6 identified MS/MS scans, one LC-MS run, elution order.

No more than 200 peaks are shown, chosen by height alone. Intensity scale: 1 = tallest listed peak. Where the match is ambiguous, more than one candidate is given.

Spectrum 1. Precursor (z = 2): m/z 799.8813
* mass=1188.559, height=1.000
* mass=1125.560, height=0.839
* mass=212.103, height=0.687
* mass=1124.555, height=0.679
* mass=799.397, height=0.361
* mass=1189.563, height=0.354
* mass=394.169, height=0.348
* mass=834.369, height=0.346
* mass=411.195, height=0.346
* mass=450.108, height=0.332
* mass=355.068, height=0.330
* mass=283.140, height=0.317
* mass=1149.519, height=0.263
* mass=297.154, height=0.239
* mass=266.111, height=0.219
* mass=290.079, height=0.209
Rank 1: NPAQPASVPGGM(+15.99)DVSR
Estimated confidence: highly likely
Chemical formula: C65H107N21O24S; Order not shown by the fragments: N1-P2, P5-V8, P9-R16
Annotation: b2 (212.10), b3-NH3 (266.11), b3 (283.14), int PAQ (297.15), b4-NH3 (394.17), b4 (411.20), y8 (834.37), y12-CH4SO (1124.56), y12-CH4SO isotope (1125.56), y12 (1188.56), y12 isotope (1189.56)

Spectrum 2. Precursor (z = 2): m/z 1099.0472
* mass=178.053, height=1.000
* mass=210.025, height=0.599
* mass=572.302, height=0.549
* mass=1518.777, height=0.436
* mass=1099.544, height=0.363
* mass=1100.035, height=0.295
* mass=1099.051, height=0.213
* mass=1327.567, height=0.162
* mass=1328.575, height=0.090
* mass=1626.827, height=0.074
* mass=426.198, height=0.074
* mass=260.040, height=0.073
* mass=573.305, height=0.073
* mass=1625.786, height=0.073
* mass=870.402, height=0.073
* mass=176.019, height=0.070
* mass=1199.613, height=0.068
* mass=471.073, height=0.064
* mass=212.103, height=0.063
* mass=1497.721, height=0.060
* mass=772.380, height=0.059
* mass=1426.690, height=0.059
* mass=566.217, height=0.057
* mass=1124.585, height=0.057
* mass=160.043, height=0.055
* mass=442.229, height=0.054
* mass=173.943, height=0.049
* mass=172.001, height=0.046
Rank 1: SSLATMAHAQSLVEAQPNVDK
Estimated confidence: highly likely
Chemical formula: C92H153N27O33S; Order not shown by the fragments: S1-A9, S11-E14, P17-K21
Annotation: int EAQP (426.20), b5-H2O (442.23), y5 (572.30), y5 isotope (573.31), b9 (870.40), y11 (1199.61), b14 (1426.69), b15 (1497.72), b16 (1625.79)

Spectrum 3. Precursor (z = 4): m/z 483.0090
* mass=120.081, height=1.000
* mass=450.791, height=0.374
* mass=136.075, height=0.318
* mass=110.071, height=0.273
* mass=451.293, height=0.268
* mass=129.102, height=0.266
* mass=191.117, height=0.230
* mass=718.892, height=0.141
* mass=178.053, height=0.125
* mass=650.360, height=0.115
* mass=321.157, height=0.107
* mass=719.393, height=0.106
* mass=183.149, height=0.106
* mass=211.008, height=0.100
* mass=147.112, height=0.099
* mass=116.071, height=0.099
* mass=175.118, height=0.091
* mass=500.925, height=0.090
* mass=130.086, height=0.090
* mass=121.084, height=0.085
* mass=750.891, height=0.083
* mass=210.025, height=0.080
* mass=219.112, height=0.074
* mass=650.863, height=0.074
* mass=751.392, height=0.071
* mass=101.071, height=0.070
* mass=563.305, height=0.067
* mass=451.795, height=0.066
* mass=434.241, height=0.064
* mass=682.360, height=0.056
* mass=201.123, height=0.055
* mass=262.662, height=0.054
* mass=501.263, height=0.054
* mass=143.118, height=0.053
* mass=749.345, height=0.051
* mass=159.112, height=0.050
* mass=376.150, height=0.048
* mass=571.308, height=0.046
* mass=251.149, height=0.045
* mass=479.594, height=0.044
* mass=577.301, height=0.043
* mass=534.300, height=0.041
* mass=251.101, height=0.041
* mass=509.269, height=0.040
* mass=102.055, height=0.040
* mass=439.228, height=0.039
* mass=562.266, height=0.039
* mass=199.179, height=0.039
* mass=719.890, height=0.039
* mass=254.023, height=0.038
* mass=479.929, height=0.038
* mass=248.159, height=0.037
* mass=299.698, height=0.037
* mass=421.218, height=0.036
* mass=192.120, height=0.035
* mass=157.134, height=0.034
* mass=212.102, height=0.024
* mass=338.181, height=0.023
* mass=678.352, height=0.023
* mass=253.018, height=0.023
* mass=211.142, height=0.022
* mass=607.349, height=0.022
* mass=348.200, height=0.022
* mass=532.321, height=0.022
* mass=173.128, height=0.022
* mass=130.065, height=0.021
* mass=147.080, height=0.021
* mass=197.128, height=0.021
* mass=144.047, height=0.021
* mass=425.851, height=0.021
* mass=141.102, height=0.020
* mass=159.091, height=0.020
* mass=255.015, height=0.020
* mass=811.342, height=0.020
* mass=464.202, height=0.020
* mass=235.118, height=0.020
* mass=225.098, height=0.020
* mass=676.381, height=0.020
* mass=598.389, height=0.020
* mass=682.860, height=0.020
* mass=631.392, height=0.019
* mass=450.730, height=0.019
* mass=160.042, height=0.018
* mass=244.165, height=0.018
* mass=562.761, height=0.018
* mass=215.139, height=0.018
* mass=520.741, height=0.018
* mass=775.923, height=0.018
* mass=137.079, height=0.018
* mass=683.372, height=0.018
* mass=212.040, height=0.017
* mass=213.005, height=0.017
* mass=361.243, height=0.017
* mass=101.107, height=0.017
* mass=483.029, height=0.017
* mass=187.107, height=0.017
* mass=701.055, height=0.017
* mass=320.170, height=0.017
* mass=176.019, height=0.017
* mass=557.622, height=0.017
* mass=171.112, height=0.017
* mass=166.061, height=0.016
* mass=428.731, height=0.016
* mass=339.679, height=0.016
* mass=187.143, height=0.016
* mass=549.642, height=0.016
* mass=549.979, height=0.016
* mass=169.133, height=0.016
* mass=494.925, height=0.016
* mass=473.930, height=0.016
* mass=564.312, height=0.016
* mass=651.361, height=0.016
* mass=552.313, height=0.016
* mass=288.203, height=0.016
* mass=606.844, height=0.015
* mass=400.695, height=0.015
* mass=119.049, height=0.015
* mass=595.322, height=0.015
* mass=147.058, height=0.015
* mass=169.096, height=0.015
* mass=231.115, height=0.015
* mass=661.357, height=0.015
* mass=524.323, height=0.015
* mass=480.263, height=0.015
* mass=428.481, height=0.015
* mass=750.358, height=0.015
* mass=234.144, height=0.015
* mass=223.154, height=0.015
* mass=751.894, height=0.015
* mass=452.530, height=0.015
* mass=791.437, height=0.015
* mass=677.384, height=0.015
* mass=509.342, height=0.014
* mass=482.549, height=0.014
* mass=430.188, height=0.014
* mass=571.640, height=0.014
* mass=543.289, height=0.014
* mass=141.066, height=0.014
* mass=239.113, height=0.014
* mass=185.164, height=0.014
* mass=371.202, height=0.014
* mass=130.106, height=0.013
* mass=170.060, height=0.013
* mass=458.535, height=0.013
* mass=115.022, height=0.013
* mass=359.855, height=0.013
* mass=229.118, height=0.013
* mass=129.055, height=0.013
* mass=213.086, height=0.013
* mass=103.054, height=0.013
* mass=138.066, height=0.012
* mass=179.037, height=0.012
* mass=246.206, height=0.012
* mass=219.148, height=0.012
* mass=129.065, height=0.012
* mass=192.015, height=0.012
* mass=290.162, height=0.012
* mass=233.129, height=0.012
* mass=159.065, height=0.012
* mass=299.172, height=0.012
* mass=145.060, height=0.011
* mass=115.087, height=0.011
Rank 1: FAPLHSM(+15.99)NDLRVPFIR
Estimated confidence: almost certain
Chemical formula: C88H137N25O22S; Order not shown by the fragments: F1-A2, P3-L4, S6-M7, N8-D9, L10-R11, P13-F14
Annotation: H immonium (110.07), F immonium (120.08), F immonium isotope (121.08), y1 (175.12), a2 (191.12), a2 isotope (192.12), b2 (219.11), y2 (288.20), int LHS-H2O (320.17), int LHS (338.18), int PLH (348.20), b7 2+ (400.70), y14 4+ (428.48), y14 4+ isotope (428.73), y7 2+ (450.79), y7 2+ isotope (451.29), y7 2+ 2nd isotope (451.80), y12 3+ (500.93), y12 3+ isotope (501.26), y4 (532.32), y5 (631.39), y11-CH4SO 2+ (650.36), y11-CH4SO 2+ isotope (650.86), y11-CH4SO 2+ 2nd isotope (651.36), y11 2+ (682.36), y11 2+ isotope (682.86), y12-CH4SO 2+ (718.89), y12-CH4SO 2+ isotope (719.39), y12-CH4SO 2+ 2nd isotope (719.89), y12 2+ (750.89), y12 2+ isotope (751.39), y12 2+ 2nd isotope (751.89)

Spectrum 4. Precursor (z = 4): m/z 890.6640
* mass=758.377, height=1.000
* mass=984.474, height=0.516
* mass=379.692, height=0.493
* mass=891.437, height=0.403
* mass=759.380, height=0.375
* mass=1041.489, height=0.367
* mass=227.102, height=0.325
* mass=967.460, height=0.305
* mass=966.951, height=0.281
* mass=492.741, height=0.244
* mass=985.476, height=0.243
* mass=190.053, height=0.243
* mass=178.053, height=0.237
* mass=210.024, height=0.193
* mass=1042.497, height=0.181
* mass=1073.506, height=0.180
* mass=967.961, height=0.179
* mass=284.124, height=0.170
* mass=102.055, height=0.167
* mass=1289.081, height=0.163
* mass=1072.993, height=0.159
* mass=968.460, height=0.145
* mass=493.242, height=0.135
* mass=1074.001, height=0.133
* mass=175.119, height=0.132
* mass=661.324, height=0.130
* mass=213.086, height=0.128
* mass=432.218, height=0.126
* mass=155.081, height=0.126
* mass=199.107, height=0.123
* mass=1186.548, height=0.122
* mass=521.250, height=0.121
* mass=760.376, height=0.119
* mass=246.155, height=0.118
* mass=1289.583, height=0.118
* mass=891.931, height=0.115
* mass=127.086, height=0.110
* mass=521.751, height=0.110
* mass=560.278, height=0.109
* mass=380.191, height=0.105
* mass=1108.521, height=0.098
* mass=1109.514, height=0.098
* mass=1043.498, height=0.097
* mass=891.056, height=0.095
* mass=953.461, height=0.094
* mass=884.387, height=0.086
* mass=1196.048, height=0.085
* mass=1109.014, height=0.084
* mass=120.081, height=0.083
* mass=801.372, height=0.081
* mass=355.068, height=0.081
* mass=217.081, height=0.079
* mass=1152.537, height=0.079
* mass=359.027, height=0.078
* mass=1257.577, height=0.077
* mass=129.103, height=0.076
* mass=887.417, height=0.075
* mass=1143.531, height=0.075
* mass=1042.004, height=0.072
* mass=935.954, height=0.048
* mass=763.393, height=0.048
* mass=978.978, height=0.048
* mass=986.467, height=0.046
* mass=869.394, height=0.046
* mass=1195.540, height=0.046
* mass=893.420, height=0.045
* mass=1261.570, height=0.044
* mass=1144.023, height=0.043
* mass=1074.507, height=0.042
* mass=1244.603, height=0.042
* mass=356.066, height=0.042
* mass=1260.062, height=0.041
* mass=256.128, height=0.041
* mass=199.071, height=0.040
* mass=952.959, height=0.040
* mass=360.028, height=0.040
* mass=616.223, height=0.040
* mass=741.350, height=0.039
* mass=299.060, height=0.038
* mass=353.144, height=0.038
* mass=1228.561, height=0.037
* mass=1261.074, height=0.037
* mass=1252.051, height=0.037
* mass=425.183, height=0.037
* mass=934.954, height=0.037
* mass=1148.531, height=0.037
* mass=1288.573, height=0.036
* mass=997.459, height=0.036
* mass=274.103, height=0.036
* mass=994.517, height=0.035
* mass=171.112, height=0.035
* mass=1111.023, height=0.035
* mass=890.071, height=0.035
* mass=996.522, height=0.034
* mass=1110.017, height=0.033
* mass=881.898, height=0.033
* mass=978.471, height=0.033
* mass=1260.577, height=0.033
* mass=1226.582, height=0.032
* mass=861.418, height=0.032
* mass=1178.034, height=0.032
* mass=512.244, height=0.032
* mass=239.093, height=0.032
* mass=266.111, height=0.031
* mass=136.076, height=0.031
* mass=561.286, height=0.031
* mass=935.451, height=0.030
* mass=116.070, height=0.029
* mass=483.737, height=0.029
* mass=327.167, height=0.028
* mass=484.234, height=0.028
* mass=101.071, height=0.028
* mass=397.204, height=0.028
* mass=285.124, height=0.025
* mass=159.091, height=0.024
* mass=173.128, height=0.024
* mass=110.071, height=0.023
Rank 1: (+42.01)-M(+15.99)EDVTLHIVERPYSGFPDASSEGPEPTQGEAR
Estimated confidence: almost certain
Chemical formula: C152H231N41O56S; Order not shown by the fragments: E2-H7, V9-G15, P17-D18, G29-E30
Annotation: Q immonium (101.07), E immonium (102.06), H immonium (110.07), F immonium (120.08), int GP-CO (127.09), Y immonium (136.08), int GP (155.08), int PT-CO (171.11), y1 (175.12), b1 (190.05), int SE-H2O (199.07), int PT (199.11), int PD (213.09), int SE (217.08), int PE (227.10), y2 (246.16), int DAS (274.10), int PDA (284.12), int PTQ (327.17), y7 2+ (379.69), y7 2+ isotope (380.19), y4 (432.22), y9-H2O 2+ (483.74), y9-H2O 2+ isotope (484.23), y9 2+ (492.74), y9 2+ isotope (493.24), y10-H2O 2+ (512.24), y10 2+ (521.25), y10 2+ isotope (521.75), y5 (560.28), y5 isotope (561.29), b5-H2O (616.22), y6 (661.32), y7-NH3 (741.35), y7 (758.38), y7 isotope (759.38), y8-H2O (869.39), b7 (884.39), y8 (887.42), b15 2+ (893.42), b16 2+ (966.95), b16 2+ isotope (967.46), b16 2+ 2nd isotope (967.96), b16 2+ 3rd isotope (968.46), y9 (984.47), y9 isotope (985.48), b8 (997.46), y10 (1041.49), y10 isotope (1042.50), y10 2nd isotope (1043.50), b18 2+ (1072.99), b19 2+ (1108.52), b19 2+ isotope (1109.01), b19 2+ 2nd isotope (1109.51), b19 2+ 3rd isotope (1110.02), b20-NH3 2+ (1143.53), b20-NH3 2+ isotope (1144.02), y11-H2O (1152.54), b21-H2O 2+ (1186.55), b21 2+ (1195.54), b21 2+ isotope (1196.05), y12 (1257.58), b22 2+ (1260.06), b23 2+ (1288.57)

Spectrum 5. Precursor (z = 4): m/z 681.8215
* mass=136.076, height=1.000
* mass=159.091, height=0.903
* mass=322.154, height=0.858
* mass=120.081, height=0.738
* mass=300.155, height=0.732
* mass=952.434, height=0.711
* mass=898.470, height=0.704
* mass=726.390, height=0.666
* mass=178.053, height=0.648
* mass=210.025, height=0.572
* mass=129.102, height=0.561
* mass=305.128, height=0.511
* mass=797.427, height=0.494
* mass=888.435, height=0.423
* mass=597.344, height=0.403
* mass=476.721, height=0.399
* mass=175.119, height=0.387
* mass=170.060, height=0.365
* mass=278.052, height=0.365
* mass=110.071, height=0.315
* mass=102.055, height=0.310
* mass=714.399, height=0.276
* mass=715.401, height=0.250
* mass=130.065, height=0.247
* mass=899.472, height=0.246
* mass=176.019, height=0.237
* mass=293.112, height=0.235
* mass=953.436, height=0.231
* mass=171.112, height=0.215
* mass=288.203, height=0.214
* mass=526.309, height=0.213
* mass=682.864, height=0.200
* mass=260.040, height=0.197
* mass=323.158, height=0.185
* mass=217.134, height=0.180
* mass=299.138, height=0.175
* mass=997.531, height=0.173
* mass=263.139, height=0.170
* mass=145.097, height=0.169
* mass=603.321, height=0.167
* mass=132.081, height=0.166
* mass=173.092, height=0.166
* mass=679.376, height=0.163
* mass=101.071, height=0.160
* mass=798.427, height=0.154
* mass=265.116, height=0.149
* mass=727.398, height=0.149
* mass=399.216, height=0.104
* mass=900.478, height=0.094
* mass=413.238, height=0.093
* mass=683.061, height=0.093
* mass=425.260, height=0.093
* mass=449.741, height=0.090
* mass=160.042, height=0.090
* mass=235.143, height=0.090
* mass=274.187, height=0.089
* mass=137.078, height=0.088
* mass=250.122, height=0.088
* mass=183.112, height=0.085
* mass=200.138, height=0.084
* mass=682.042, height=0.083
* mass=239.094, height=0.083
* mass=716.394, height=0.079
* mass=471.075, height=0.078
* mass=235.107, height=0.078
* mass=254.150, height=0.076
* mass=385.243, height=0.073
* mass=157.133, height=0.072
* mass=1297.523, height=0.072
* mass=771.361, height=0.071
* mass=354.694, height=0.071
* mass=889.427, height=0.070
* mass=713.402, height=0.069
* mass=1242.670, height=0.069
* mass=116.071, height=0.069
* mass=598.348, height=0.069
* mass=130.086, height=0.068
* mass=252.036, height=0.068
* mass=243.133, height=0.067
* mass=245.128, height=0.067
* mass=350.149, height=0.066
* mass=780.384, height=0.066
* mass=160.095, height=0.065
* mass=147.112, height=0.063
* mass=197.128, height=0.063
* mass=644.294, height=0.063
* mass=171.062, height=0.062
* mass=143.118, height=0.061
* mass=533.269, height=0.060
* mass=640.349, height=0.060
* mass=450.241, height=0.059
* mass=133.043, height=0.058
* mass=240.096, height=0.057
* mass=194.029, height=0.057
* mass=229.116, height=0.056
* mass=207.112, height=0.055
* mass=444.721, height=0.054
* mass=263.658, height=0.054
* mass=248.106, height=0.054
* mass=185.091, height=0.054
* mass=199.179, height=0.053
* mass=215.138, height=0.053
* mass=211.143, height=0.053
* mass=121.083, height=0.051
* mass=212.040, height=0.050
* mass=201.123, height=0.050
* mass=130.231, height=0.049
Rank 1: WYYELM(+15.99)VDHTEPFVTAEATHLR
Estimated confidence: highly likely
Chemical formula: C125H178N30O37S; Order not shown by the fragments: W1-Y2, Y3-F13
Annotation: E immonium (102.06), H immonium (110.07), F immonium (120.08), F immonium isotope (121.08), Y immonium (136.08), Y immonium isotope (137.08), W immonium (159.09), W immonium isotope (160.10), y1 (175.12), y4 2+ (263.66), y2 (288.20), a2 (322.15), a2 isotope (323.16), b2 (350.15), y6-H2O 2+ (354.69), y7 2+ (399.22), y3 (425.26), y8 2+ (449.74), y8 2+ isotope (450.24), y4 (526.31), y5 (597.34), y5 isotope (598.35), y6 (726.39), y6 isotope (727.40), y7 (797.43), y7 isotope (798.43), y8 (898.47), y8 isotope (899.47), y8 2nd isotope (900.48), y9 (997.53)

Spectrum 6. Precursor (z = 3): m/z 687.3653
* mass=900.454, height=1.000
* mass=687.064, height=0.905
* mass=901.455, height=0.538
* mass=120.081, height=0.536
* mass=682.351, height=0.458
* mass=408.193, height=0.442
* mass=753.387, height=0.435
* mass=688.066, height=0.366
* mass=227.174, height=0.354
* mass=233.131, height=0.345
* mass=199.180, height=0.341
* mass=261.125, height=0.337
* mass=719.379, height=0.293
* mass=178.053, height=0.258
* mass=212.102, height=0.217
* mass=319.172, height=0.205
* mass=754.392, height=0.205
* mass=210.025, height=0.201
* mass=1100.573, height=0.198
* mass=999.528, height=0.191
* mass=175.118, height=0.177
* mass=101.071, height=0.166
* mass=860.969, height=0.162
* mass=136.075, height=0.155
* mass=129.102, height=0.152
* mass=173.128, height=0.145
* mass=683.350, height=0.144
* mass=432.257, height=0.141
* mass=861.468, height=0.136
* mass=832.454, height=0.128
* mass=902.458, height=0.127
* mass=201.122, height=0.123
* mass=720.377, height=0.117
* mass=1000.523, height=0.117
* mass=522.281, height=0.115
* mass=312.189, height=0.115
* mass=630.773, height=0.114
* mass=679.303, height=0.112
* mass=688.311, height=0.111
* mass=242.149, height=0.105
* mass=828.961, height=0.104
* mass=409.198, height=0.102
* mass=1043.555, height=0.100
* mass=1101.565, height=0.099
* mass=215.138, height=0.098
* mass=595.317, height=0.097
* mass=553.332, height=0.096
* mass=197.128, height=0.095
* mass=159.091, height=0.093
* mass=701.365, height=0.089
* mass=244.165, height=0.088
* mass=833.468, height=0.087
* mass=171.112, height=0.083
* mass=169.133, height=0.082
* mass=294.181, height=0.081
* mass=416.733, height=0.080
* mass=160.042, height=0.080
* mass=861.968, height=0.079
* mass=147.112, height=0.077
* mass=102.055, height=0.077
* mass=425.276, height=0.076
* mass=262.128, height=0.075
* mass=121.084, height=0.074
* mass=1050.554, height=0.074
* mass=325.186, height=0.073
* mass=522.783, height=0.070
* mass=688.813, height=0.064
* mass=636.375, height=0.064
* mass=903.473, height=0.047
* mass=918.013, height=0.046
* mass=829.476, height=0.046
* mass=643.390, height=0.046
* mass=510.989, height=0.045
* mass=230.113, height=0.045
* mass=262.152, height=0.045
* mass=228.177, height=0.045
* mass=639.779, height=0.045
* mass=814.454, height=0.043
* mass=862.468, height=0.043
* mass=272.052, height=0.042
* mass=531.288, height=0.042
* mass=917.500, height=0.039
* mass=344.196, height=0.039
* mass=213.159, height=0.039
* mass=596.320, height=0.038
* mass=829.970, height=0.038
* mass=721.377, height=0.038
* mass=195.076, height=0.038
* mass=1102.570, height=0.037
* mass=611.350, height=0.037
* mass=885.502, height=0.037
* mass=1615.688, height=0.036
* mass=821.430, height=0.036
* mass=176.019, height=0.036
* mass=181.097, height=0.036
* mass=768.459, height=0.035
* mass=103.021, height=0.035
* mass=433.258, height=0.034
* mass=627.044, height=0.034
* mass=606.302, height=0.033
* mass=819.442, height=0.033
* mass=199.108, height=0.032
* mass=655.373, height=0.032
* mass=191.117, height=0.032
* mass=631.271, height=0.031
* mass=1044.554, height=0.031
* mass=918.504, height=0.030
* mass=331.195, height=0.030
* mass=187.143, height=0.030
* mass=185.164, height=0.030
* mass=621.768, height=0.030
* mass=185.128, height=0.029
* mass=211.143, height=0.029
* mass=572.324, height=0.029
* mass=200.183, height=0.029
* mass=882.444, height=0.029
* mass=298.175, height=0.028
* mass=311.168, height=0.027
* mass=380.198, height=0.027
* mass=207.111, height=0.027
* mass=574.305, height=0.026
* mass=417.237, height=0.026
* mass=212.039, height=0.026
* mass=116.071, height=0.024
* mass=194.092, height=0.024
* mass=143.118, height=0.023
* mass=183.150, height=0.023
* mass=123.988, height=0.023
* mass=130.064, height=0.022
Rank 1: M(+15.99)LFPTLLQTVFASYLGSR
Estimated confidence: almost certain
Chemical formula: C96H150N22O26S; Order not shown by the fragments: M1-L2, P4-T5
Annotation: Q immonium (101.07), F immonium (120.08), F immonium isotope (121.08), Y immonium (136.08), int LG-CO (143.12), int LG (171.11), int TV-CO (173.13), y1 (175.12), int PT-H2O (181.10), int TL-CO (187.14), b2-CH4SO (197.13), int PT (199.11), int LL-CO (199.18), int LL-CO isotope (200.18), int TV (201.12), int QT-H2O (212.10), int TL (215.14), int LL (227.17), int LL isotope (228.18), int QT (230.11), a2 (233.13), int LQ (242.15), b2 (261.13), b2 isotope (262.13), y2 (262.15), int PTL-H2O (294.18), int PTL (312.19), y3 (319.17), b3-CH4SO (344.20), a3 (380.20), b3 (408.19), b3 isotope (409.20), int PTLL (425.28), y4 (432.26), y4 isotope (433.26), int PTLLQ (553.33), y5 (595.32), y5 isotope (596.32), b5 (606.30), y6 (682.35), y6 isotope (683.35), b6-H2O (701.37), b6 (719.38), b6 isotope (720.38), b6 2nd isotope (721.38), y7 (753.39), y7 isotope (754.39), b7-CH4SO (768.46), b7-H2O (814.45), b7 (832.45), y8-H2O (882.44), y8 (900.45), y8 isotope (901.46), y8 2nd isotope (902.46), y9 (999.53), y9 isotope (1000.52), b9-H2O (1043.56), b9-H2O isotope (1044.55), y10 (1100.57)

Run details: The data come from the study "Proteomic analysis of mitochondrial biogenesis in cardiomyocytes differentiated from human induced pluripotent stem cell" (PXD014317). Species in the dataset: Homo sapiens and Mus musculus. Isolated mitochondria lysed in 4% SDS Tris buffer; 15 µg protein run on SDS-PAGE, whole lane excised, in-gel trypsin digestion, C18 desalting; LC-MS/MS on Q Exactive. Conditions of this sample: material: heart; time: adult (90 days); extract: mitochondria-enriched protein extract. Enzyme: trypsin. Data were collected on Q Exactive.